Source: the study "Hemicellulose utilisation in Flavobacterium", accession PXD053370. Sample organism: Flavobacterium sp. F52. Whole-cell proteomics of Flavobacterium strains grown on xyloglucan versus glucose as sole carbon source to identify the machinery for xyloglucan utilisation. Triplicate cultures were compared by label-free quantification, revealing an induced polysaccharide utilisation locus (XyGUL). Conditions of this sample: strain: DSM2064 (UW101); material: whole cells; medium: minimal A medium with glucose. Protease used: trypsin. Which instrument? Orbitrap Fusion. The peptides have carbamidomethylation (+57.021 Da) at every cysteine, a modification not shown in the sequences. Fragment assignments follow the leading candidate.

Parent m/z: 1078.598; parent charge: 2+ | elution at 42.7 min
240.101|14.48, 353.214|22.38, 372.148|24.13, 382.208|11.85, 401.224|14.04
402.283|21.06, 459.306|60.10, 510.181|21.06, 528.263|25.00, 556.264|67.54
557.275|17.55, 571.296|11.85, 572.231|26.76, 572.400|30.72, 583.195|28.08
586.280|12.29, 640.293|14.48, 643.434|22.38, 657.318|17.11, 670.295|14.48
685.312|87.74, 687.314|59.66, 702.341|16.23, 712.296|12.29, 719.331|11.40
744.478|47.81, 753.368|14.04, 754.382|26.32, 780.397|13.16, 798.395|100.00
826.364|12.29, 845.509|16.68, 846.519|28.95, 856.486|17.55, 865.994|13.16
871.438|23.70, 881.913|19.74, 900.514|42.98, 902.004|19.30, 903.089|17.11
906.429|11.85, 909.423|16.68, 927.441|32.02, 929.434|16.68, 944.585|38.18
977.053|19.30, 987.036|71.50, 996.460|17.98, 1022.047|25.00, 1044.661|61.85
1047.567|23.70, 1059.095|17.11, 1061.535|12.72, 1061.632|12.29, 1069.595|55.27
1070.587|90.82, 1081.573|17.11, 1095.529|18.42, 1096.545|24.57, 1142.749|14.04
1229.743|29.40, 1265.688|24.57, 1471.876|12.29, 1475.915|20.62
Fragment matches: y3 402.283 | y4 459.306 | y6 643.434 | y7 744.478 | y8 845.509 | y9 944.585 | y12 1229.743 | y14 1471.876 | y17²⁺ 900.514 | y20²⁺ 1022.047 | b6 556.264 | b7 685.312 | b8 798.395 | b9 927.441 | y16-NH3²⁺ 856.486 | b8-H2O 780.397 | b9-H2O 909.423 | b10-H2O 996.460 | b11-H2O 1095.529 | a7 657.318 | p-H2O²⁺ 1069.595 | int(GDAQ) 372.148
Candidates:
* LAGDAQELESVVVTTALGVKR, 99%
PTMs: none
Explained intensity: 44%
Neutral mass: 2155.181 Da